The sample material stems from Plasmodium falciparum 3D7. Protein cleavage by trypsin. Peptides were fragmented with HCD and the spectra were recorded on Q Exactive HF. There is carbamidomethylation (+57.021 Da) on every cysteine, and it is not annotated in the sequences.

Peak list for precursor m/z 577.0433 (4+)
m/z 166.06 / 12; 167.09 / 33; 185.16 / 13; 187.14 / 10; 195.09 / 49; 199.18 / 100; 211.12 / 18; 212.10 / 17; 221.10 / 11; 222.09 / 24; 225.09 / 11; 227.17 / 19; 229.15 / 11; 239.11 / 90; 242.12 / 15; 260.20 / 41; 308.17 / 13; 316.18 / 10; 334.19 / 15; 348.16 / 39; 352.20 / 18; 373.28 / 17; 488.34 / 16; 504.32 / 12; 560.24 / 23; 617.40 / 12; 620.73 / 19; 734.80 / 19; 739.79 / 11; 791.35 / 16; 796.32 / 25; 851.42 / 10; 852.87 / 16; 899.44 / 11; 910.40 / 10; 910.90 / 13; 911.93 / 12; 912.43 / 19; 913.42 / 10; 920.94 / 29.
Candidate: IITHPNFNGNTLDNDIMLIK plus a sodium ion in place of a proton (+21.982 Da), site not determined
Conf.: low
Other contenders: none found
Neutral mass: 2304.144 Da
Fragment annotation: y3(2+) = 187.14, a2 = 199.18, b2 = 227.17, y2 = 260.20, int(ITH-18) = 334.19, int(ITH) = 352.20, y3 = 373.28, y4 = 504.32, y5 = 617.40, y7-17 = 851.42, y16-18(2+) = 911.93, y16-17(2+) = 912.43, y16(2+) = 920.94